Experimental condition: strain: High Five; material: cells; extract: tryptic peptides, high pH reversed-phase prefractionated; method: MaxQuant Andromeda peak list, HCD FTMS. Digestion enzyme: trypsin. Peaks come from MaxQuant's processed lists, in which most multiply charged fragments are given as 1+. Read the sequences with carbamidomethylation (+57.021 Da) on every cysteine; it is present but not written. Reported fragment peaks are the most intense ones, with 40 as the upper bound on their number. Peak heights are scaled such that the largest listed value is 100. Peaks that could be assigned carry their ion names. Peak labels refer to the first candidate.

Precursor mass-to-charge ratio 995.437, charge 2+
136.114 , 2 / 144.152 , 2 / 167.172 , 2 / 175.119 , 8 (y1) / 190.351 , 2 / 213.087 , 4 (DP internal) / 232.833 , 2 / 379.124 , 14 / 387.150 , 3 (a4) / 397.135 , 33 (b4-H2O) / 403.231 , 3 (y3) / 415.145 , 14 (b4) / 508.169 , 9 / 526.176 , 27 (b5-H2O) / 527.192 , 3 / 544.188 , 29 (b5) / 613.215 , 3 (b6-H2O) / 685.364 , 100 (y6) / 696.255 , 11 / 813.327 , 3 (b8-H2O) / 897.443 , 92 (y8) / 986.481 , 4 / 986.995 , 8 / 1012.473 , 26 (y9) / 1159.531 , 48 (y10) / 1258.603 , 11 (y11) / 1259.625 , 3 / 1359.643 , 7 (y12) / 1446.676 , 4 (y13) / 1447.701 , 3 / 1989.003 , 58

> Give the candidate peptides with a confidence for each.
[-17.0265]-QDSTESTVFDPDPANVER - confident

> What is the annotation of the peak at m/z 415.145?
Ion b4 is the peak at m/z 415.145: the first 4 residues (QDST), charge 1+.

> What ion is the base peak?
m/z 685.364 is y6: the last 6 residues (PANVER), charge 1+.

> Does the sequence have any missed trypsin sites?
The peptide contains none.